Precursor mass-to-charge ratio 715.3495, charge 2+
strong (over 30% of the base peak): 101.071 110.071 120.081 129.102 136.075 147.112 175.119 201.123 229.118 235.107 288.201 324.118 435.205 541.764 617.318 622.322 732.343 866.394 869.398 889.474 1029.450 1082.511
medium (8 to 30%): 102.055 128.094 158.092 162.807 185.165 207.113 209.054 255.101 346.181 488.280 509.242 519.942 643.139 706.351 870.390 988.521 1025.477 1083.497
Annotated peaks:
imm E 102.06
imm H 110.07
imm F 120.08
y1-NH3 158.09
y1 175.12
int SL 201.12
a2 207.11
b2 235.11
y2 288.20
y7^2+ 435.21
y4 488.28
y10^2+ 541.76
y5 617.32
prec-H2O^2+ 706.35
y6 732.34
y7 869.40
y9 1025.48
y10 1082.51
Proposed peptide: FSLGGVHDEAELR (prob. 90%)
PTMs: none
Calculated mass: 1428.6997 Da
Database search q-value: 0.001
Protein: Lon protease (lon, A0A0K2GCP9)
Position in protein: 381-393
Taxon: Nitrospira moscoviensis
Measured neutral mass: 1428.684 Da
Apparently also in the isolation window: VEQNYDHQTYEDLYGNR (3+, m/z 715.31): b2 229.12, y3 346.18, y4 509.24, y5 622.32, y7 866.39, y8 1029.45

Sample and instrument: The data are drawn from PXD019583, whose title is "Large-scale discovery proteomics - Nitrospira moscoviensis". Sample: Nitrospira moscoviensis. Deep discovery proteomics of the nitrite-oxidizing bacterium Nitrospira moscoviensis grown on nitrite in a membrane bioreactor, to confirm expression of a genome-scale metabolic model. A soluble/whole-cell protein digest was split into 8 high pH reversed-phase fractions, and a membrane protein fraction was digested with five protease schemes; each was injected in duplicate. Sample details: run type: fraction series; strain: M-1; genome: NZ_CP011801.1; material: cells; medium: NOB mineral salts medium with nitrite; setting: membrane bioreactor, steady state; extract: soluble protein fraction, high pH reversed-phase fractionated; fraction: high pH fraction 3. Digested with trypsin. MS/MS acquired on Q Exactive.